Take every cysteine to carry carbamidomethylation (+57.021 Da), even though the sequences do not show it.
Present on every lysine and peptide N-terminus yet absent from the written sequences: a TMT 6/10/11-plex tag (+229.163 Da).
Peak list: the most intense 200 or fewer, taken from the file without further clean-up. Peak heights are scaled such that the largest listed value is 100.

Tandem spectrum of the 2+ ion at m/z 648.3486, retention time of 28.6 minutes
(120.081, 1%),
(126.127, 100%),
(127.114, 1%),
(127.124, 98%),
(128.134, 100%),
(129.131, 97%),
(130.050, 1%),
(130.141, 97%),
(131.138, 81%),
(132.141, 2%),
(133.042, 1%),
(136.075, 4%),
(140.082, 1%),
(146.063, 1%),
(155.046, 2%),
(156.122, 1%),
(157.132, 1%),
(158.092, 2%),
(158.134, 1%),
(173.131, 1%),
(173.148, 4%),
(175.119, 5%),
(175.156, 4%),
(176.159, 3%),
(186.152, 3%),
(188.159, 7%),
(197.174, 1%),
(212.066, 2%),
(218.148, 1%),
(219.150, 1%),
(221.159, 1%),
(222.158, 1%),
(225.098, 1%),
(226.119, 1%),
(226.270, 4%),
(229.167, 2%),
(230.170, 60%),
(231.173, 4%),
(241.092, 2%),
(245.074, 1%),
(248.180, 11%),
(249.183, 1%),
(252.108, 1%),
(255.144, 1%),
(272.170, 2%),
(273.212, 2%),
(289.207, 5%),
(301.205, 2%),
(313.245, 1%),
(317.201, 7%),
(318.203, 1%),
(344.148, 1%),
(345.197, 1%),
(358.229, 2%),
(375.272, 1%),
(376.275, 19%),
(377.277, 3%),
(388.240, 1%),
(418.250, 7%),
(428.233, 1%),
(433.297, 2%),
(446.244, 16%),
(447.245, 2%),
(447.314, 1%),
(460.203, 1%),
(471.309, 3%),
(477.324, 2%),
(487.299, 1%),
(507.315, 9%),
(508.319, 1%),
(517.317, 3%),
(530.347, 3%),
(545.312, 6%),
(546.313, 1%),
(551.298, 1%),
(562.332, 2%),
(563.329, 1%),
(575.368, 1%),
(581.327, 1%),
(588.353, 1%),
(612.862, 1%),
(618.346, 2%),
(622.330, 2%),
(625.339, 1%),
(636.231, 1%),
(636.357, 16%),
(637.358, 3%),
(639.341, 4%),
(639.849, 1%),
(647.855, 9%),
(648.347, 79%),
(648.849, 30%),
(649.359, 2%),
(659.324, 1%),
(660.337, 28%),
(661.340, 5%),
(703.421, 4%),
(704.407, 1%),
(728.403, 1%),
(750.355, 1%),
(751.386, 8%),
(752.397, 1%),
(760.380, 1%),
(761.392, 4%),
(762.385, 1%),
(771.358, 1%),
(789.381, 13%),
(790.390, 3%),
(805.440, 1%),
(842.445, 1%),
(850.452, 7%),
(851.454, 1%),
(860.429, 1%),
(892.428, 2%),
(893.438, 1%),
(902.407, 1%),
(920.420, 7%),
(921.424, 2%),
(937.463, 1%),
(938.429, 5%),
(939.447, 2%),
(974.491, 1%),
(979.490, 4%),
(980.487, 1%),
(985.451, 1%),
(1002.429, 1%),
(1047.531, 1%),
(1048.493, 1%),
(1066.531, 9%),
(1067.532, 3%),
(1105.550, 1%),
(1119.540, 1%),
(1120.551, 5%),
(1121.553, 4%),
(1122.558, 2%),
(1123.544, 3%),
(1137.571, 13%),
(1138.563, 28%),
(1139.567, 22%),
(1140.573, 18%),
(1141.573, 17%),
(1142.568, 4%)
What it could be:
#1 SEVDEMK (prob. 99%)
Molecular formula: C49[13C]8H96N10[15N]2O19S
Monoisotopic mass: 1294.6844 Da
Error: -1.4 ppm
Explained intensity: 77%
Bonds covered: 6 of 6
From protein: Intraflagellar transport protein 81 homolog (IFT81, Q8WYA0)
Neutral mass: 1294.683 Da
Order not fixed by the main ion series: none
Explained peaks:
reporter ion: 126.127
reporter ion: 128.134
reporter ion: 127.124
reporter ion: 130.141
reporter ion: 129.131
reporter ion: 131.138
p 2+: 648.347
whole tag: 230.170
p 2+ 13C: 648.849
b4: 660.337
y1: 376.275
b2: 446.244
y3: 636.357
b5: 789.381
y2: 507.315
y4: 751.386
b1: 317.201
y5: 850.452
a2: 418.250
b6: 920.420
b3: 545.312
a1: 289.207
b4 13C: 661.340
whole tag 13C: 231.173
p-H2O 2+: 639.341
y6: 979.490
a3: 517.317
b5 13C: 790.390
y1 13C: 377.277
y3 13C: 637.358
reporter ion 13C: 132.141
a6: 892.428
b2 13C: 447.245
y3-H2O: 618.346
b6 13C: 921.424
y5 13C: 851.454
b2-H2O: 428.233
y6 13C: 980.487
b1 13C: 318.203
b3 13C: 546.313
p-H2O 2+ 13C: 639.849
b6-H2O: 902.407
a6 13C: 893.438
y2 13C: 508.319

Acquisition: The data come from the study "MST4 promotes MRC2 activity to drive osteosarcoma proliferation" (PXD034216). Organism(s): Homo sapiens. Conditions of this sample: strain: SaOS-2; material: osteosarcoma cells; tmt mix: MST4 overexpression and empty vector control, three replicates each. Cleavage enzyme: trypsin. The measurements used Orbitrap Fusion as the mass spectrometer and HCD for fragmentation.